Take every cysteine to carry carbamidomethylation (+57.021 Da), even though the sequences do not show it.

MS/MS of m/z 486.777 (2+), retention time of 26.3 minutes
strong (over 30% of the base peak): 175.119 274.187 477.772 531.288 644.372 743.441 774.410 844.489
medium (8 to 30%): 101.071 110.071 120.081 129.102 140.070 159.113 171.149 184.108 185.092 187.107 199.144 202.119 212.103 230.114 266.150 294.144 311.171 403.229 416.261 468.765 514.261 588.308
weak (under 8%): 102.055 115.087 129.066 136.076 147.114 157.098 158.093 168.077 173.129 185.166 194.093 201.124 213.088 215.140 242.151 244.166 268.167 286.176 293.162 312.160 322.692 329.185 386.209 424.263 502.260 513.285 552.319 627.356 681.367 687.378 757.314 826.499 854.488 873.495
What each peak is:
644.372 y5
477.772 parent-18(2+)
743.441 y6
531.288 y4
844.489 y7
175.119 y1
274.187 y2
212.103 b2-18
403.229 y3
101.071 a1
514.261 y4-17
230.114 b2
311.171 b3-18
202.119 a2
266.150 y4(2+)
173.129 int(TV-28)
213.088 b2-17
102.055 immonium E
201.124 int(TV)
242.151 int(LQ)
552.319 b5-18
322.692 y5(2+)
158.093 y1-17
329.185 b3
Match: QTVLQEVR
How sure: high, 99%
Molecular formula: C41H73N13O14
Intensity explained: 64%
Cleavages seen: 7 of 7
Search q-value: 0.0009
Protein match: Exosome complex exonuclease RRP44 (DIS3, Q9Y2L1)
Residues: 92-99
Species: Homo sapiens
Precursor neutral mass: 971.539 Da
Peptide ends: one end was not made by the enzyme
Order not shown by the fragments: none

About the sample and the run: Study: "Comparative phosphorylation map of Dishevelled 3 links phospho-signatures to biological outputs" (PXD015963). The biological material was derived from Homo sapiens. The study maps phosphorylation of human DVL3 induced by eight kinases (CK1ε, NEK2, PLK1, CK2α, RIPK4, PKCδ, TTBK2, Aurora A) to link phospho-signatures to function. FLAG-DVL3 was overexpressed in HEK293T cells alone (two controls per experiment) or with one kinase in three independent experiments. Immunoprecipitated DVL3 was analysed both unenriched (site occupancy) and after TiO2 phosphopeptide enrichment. FLAG-DVL3 immunoprecipitation, SDS-PAGE band excision, trypsin then chymotrypsin in-gel digestion; 1/10 analysed directly, 9/10 TiO2 phosphopeptide enriched; nanoLC C18 65 min gradient, Orbitrap Elite top10 DDA with HCD. Conditions of this sample: strain: HEK293T; material: cells, anti-FLAG immunoprecipitate (DVL3 gel band); genotype: FLAG-DVL3 overexpression; treatment: CK1ε co-expression; extract: unenriched digest. The digesting enzyme was trypsin. The instrument was LTQ Orbitrap Elite, and the fragmentation method was HCD.